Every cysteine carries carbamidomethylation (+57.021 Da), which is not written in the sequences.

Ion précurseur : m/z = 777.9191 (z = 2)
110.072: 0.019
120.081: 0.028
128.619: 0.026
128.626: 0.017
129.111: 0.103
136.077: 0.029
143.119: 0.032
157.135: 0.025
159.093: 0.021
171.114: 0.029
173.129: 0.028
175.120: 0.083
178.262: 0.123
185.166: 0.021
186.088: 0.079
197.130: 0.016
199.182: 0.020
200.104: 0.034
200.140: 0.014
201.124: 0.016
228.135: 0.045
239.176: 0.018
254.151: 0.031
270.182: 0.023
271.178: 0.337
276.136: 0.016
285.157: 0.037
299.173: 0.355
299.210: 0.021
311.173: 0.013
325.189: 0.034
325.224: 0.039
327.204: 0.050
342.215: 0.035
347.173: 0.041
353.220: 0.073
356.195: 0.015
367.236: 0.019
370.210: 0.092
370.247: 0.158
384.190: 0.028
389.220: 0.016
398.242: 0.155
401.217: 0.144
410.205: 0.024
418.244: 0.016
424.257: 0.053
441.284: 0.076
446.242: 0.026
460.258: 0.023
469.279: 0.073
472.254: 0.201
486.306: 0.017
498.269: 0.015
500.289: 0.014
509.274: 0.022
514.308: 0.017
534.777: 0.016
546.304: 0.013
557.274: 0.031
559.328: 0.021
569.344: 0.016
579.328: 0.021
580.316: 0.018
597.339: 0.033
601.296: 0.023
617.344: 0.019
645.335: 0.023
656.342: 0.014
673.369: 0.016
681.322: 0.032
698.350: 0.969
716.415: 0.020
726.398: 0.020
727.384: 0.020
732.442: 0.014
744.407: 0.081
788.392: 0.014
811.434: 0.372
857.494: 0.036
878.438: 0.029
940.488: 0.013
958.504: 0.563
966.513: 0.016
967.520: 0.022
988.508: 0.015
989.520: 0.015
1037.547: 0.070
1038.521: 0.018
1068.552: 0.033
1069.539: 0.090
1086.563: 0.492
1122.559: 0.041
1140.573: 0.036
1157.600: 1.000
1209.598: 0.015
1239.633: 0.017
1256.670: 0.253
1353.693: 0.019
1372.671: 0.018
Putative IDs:
1. AGGLVAQFLPEAPER - 99%
Modifications: none
Monoisotopic mass: 1553.8202 Da
Mass error: +2.2 ppm
Explained intensity: 80%
Source protein: 33K chaperonin (Heat shock protein 33) protein (hsp33, Q2KCU9)
Precursor neutral mass: 1553.824 Da
Order taken from the database: A1-G3, P13-E14
Peaks accounted for: y1 at 175.12, y3 at 401.22, y4 at 472.25, y5 at 601.30, y6 at 698.35, y7 at 811.43, y8 at 958.50, y9 at 1086.56, y10 at 1157.60, y11 at 1256.67, b3 at 186.09, b4 at 299.17, b5 at 398.24, b6 at 469.28, b7 at 597.34, b8 at 744.41, b9 at 857.49, y3-NH3 at 384.19, y6-NH3 at 681.32, y8-H2O at 940.49, y9-H2O at 1068.55, y9-NH3 at 1069.54, y9-H2O^2 at 534.78, y10-NH3 at 1140.57, y11-NH3 at 1239.63, b7-H2O at 579.33, b7-NH3 at 580.32, b8-H2O at 726.40, b8-NH3 at 727.38, a4 at 271.18, a5 at 370.25, a6 at 441.28, a7 at 569.34, a8 at 716.42, internal GL-CO at 143.12, internal GL at 171.11, internal AQ at 200.10, internal GGL at 228.14, internal GLV at 270.18, internal QF at 276.14, internal GGLV at 327.20, internal AQF at 347.17, internal QFL at 389.22, internal VAQF at 446.24, internal AQFL at 460.26, F immonium at 120.08

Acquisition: Derived from Rhizobium etli CFN 42. Recorded for this sample: strain: CFN42; material: bacteroids from root nodules; setting: symbiosis with Phaseolus vulgaris; time: 18 days post-inoculation. Proteolytic enzyme: trypsin. MS instrument: LTQ | fragmentation: HCD.